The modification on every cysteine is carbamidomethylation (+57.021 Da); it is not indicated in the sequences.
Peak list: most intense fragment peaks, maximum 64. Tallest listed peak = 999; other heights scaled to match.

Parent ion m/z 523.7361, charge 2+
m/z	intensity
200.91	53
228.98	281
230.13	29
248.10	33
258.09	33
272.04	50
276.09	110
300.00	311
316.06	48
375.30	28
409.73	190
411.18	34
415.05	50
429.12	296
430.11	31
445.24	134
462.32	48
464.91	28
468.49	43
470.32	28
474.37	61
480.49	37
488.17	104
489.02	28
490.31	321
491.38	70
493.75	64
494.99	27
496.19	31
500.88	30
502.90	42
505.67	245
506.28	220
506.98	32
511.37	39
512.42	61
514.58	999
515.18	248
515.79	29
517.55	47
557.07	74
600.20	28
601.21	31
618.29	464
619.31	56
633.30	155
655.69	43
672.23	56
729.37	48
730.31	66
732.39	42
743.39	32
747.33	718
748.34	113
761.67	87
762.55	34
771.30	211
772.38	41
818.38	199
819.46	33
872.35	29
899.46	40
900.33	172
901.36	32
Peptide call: [Formyl]-EAAEQDVEK [90%]
Calculated mass: 1045.4564 Da
Mass error: +1.2 ppm
Share of listed intensity explained: 70%
Bonds covered: 8 of 8
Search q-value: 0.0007
Taxon: Homo sapiens
Peak assignments: y2 = 276.09, y3 = 375.30, y4 = 490.31, y5 = 618.29, y6 = 747.33, y7 = 818.38, y7^2+ = 409.73, y8^2+ = 445.24, b2 = 228.98, b3 = 300.00, b4 = 429.12, b6 = 672.23, b7 = 771.30, b8 = 900.33, y2-18 = 258.09, y5-18 = 600.20, y5-17 = 601.21, y6-18 = 729.37, y6-17 = 730.31, b4-18 = 411.18, a3 = 272.04, prec-18^2+ = 514.58, b4 13C = 430.11, y4 13C = 491.38, y5 13C = 619.31, y6 13C = 748.34, b7 13C = 772.38, y7 13C = 819.46, b8 13C = 901.36

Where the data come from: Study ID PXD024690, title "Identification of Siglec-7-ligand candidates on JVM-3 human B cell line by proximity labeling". The origin of the sample is Homo sapiens. Experimental condition: strain: JVM-3; material: cells; treatment: Siglec-7(R124A)-Fc binding-deficient control bait; extract: streptavidin pull-down of proximity-biotinylated proteins. Proteins were cut into peptides with trypsin. MS2 spectra: CID, acquired on LTQ Orbitrap Elite. The fragment scans are low resolution (about ±0.5 m/z).